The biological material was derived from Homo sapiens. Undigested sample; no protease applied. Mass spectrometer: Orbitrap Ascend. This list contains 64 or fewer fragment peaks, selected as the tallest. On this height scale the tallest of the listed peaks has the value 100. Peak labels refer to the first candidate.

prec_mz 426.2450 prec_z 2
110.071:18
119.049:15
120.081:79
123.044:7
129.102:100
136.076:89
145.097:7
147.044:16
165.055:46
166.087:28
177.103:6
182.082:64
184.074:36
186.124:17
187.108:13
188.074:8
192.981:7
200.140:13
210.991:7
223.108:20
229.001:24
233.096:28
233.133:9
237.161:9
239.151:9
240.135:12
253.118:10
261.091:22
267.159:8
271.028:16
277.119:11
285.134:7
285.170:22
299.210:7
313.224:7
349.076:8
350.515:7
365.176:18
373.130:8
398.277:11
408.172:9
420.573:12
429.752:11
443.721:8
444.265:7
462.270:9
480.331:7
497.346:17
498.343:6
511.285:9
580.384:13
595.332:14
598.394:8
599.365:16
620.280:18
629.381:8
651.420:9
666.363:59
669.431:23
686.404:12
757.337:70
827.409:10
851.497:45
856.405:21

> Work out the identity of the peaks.
y1 +F at 166.087, y2 +G at 223.108, y5 +KLM at 595.332, y6 +A at 666.363, b2 +GK at 186.124, b5 +AKL at 498.343, b6 +M at 629.381, b7 +G at 686.404, b3-H2O at 239.151, b3-NH3 at 240.135, b5-H2O at 480.331, internal AKL at 313.224, internal AKLM at 444.265, imm F at 120.081

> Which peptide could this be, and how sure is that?
1) GKAKLMGF [99%]

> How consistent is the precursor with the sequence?
Against the calculated m/z of 426.2440, the error is +2.3 ppm.